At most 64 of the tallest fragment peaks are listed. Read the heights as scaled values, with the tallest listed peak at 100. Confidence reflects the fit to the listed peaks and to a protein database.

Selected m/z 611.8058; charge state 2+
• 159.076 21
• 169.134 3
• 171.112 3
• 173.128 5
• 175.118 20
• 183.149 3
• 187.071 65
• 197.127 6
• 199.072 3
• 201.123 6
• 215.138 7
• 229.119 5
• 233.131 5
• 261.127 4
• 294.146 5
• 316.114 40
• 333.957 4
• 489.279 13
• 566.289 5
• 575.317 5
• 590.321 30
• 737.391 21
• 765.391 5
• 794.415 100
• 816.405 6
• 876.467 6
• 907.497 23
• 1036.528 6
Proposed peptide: GEEIGFTSGGIR (confidence 0.99)
Formula: C52H83N15O19 | Theoretical neutral mass: 1221.5990 Da | Error: -1.6 ppm | Share of listed intensity explained: 80% | Cleavages seen: 7 of 11 | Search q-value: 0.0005 | Precursor neutral mass: 1221.597 Da | Residues the ladder does not order: G1-E2, S8-I11
Fragment assignments: 159.076 = a2, 171.112 = IG internal, 175.118 = y1, 187.071 = b2, 316.114 = b3, 489.279 = y5, 590.321 = y6, 737.391 = y7, 794.415 = y8, 907.497 = y9, 1036.528 = y10

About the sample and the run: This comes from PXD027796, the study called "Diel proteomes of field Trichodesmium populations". Sample conditions: organism: Trichodesmium; material: colonies of mixed morphology; setting: open ocean surface, subtropical Atlantic; extract: SDS protein extract, tryptic digest. Peptides were produced with trypsin as the protease. The instrument in this experiment was Q Exactive HF.